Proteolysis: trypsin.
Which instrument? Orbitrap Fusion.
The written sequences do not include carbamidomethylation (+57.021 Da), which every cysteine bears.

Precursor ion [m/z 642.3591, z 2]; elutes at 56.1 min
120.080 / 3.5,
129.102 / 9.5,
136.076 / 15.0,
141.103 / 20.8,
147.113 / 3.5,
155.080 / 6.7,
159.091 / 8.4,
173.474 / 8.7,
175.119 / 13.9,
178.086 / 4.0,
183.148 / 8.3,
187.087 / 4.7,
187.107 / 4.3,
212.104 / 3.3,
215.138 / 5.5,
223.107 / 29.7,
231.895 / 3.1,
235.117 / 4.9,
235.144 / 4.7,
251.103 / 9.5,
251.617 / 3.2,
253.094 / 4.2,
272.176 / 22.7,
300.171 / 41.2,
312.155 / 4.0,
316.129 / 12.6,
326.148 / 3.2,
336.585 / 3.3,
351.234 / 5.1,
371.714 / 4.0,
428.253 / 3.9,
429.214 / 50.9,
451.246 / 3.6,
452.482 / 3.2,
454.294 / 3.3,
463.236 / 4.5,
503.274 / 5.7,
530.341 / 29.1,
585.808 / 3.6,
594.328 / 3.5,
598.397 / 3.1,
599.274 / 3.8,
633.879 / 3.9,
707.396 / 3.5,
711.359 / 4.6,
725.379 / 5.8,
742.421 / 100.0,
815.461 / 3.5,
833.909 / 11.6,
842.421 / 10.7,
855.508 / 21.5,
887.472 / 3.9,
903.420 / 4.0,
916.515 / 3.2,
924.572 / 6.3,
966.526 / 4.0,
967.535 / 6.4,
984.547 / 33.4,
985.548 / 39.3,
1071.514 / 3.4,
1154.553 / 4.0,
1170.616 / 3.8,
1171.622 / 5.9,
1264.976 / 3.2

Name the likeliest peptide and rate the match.
IWEIPDGGLKR - 99%

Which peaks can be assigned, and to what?
y1 at 175.12 | y5 at 530.34 | y7 at 742.42 | y7++ at 371.71 | y8 at 855.51 | y8++ at 428.25 | y9 at 984.55 | b2 at 300.17 | b3 at 429.21 | a2 at 272.18 | internal-WE at 316.13 | W immonium at 159.09 | y9 13C at 985.55

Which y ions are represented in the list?
y1, y5, y7, y8 and y9.

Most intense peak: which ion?
The signal at m/z 742.421 is annotated y7: the last 7 residues (PDGGLKR), charge 1+.

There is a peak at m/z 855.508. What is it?
At m/z 855.508 the ion is y8, which denotes the last 8 residues (IPDGGLKR), charge 1+.

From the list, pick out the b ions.
b2 and b3.